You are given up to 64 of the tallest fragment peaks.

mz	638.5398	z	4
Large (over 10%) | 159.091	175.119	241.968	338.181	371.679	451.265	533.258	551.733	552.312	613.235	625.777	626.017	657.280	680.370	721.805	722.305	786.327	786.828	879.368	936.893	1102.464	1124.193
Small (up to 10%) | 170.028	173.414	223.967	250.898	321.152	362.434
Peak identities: y1 +R = 175.119 | y2 +Y = 338.181 | y3 +I = 451.265 | y4 +T = 552.312 | y5 +Q = 680.370 | b5 = 613.235 | b9 = 1102.464 | b9++ = 551.733 | b11++ +PN = 657.280 | b12++ +E = 721.805 | b13++ +E = 786.327 | b14++ +W = 879.368 | y2-NH3 = 321.152 | imm(W) = 159.091 | b12++ 13C = 722.305 | b13++ 13C = 786.828
Leading candidate: SSDWHAFRDPNEEWNQTIYR - 99%
Theoretical neutral mass: 2550.1312 Da; Error: -0.5 ppm; Intensity explained: 81%; Source protein: Propane 2-monooxygenase, hydroxylase component small subunit (mimC, I7FA35); Residues: 87-106; Measured neutral mass: 2550.130 Da; Residues whose order the peaks leave open: S1-H5, A6-D9, P10-N11

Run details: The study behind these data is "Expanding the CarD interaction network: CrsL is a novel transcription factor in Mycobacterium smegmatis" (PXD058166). The biological source of the sample is Mycolicibacterium smegmatis. Digest: trypsin. Which instrument and fragmentation? Orbitrap Fusion Lumos and HCD.